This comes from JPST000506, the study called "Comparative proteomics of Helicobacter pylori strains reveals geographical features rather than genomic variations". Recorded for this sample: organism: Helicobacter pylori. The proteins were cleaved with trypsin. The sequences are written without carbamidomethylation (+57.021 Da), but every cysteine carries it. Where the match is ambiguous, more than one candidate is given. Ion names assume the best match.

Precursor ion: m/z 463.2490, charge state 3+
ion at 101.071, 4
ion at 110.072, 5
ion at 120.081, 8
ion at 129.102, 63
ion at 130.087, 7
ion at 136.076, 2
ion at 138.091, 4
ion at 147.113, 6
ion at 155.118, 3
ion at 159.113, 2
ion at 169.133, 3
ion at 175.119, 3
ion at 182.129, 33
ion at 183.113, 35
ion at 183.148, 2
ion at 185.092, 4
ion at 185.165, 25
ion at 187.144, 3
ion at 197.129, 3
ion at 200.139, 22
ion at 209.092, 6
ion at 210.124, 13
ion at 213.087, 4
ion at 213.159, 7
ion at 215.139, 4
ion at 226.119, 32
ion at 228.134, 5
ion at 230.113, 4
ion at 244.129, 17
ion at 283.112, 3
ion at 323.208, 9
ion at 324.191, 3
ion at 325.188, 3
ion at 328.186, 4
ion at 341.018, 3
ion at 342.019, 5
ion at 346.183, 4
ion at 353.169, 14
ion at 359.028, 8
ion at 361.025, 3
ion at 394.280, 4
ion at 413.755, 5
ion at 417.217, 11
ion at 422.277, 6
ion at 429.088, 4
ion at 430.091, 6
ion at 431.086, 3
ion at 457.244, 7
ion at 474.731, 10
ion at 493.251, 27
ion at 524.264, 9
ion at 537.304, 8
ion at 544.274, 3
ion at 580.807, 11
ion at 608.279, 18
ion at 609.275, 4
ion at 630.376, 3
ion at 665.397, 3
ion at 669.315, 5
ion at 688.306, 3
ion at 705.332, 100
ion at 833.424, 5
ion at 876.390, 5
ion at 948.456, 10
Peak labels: 175.119 = y1; 346.183 = y3; 493.251 = y4; 608.279 = y5; 705.332 = y6; 353.169 = y6 2+; 833.424 = y7; 417.217 = y7 2+; 948.456 = y8; 474.731 = y8 2+; 524.264 = y9 2+; 580.807 = y10 2+; 228.134 = b2; 688.306 = y6-NH3; 210.124 = b2-H2O; 323.208 = b3-H2O; 324.191 = b3-NH3; 422.277 = b4-H2O; 537.304 = b5-H2O; 665.397 = b6-H2O; 101.071 = a1; 200.139 = a2; 457.244 = parent-H2O 3+; 185.092 = int. PD-CO; 185.165 = int. VL-CO; 213.087 = int. PD; 213.159 = int. VL; 244.129 = int. DK; 328.186 = int. LVD; 120.081 = Imm-F
Putative IDs:
#1 QVLVDKPDFNGR: 0.99
Modifications: none | Chemical formula: C61H98N18O19 | Calculated mass: 1386.7256 Da | Intensity explained: 57% | Bond coverage: 9 of 11 | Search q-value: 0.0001 | Protein: ATP-dependent zinc metalloprotease FtsH (ftsH, P71408) | Precursor neutral mass: 1386.725 Da | Stretches of unproven order: Q1-V2, N10-G11